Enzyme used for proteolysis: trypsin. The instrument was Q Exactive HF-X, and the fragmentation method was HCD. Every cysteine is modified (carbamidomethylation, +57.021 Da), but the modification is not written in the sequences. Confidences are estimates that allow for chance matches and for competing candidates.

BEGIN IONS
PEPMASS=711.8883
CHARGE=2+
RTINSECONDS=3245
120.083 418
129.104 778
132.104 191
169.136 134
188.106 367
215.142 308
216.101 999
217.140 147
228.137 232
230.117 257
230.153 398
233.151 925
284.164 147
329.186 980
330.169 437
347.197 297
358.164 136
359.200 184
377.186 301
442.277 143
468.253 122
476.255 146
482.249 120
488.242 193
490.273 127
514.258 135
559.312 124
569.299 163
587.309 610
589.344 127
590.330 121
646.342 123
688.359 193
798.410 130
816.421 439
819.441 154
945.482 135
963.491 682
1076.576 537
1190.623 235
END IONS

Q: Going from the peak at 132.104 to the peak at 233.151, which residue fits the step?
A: The spacing of 101.047 matches threonine (T), whose residue mass is 101.048.

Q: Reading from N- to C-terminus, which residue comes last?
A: Leucine or isoleucine (L/I).

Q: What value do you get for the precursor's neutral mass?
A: Evaluating 2 × (m/z − 1.00728) gives 1421.762 Da.

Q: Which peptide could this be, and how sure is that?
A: TKEEVTQFINTL, near certain

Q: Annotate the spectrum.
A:
- y1, 132.104
- y2, 233.151
- y3, 347.197
- b2, 230.153
- b3, 359.200
- b4, 488.242
- b5, 587.309
- b6, 688.359
- b7, 816.421
- b8, 963.491
- b8 2+, 482.249
- b9, 1076.576
- b10, 1190.623
- b11 2+, 646.342
- y2-H2O, 215.142
- y3-H2O, 329.186
- y3-NH3, 330.169
- y5-H2O, 589.344
- y5-NH3, 590.330
- y7-NH3, 819.441
- b5-H2O, 569.299
- b7-H2O, 798.410
- b8-H2O, 945.482
- a5, 559.312
- int NT-CO, 188.106
- int NT, 216.101
- int IN, 228.137
- int TQ, 230.117
- int EEV, 358.164
- int TQF, 377.186
- int VTQF, 476.255
- int TQFI, 490.273
- Imm-F, 120.083

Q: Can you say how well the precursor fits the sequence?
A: The m/z calculates to 711.8774, so the error is +15.3 ppm.

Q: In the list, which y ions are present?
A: y1, y2 and y3.

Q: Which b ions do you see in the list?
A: b2, b3, b4, b5, b6, b7, b8, b9, b10 and b11.

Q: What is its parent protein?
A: Thioredoxin family protein (MX635_07410, A0AAW8RDD9, Carnobacterium divergens), residues 92 to 103; it is shared, with other genes numbering 1.